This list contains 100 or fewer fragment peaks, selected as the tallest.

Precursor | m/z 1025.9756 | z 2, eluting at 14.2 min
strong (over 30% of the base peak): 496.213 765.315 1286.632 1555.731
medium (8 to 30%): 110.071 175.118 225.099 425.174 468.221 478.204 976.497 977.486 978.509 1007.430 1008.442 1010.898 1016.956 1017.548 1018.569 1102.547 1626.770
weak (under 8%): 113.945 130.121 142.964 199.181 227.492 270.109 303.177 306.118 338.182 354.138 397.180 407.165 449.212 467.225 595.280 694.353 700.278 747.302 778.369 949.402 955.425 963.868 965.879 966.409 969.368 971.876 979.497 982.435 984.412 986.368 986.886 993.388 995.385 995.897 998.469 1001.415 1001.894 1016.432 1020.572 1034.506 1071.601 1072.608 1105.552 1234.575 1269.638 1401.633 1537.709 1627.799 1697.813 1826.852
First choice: HSEAAPGDPSPASSSLQEQR
P(correct): 0.90
Mods: none
Theoretical neutral mass: 2049.9352 Da
Precursor error: +0.7 ppm
Explained intensity: 58%
Bonds covered: 8 of 19
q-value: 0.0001
Measured neutral mass: 2049.937 Da
Assigned peaks: 110.071 is immonium H, 175.118 is y1, 225.099 is b2, 270.109 is int PGD, 303.177 is y2, 354.138 is b3, 397.180 is a4, 407.165 is b4-H2O, 425.174 is b4, 468.221 is a5, 478.204 is b5-H2O, 496.213 is b5, 747.302 is b8-H2O, 765.315 is b8, 778.369 is y15++, 949.402 is b10, 1016.956 is precursor-H2O++, 1102.547 is y10, 1286.632 is y12, 1537.709 is y15-H2O, 1555.731 is y15, 1626.770 is y16, 1697.813 is y17, 1826.852 is y18

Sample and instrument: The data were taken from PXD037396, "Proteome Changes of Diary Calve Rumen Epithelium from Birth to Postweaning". In terms of species, the sample is from Bos taurus. The sample: strain: Holstein; material: rumen epithelium. The digest was prepared with trypsin. Instrument = Q Exactive HF; fragmentation = HCD.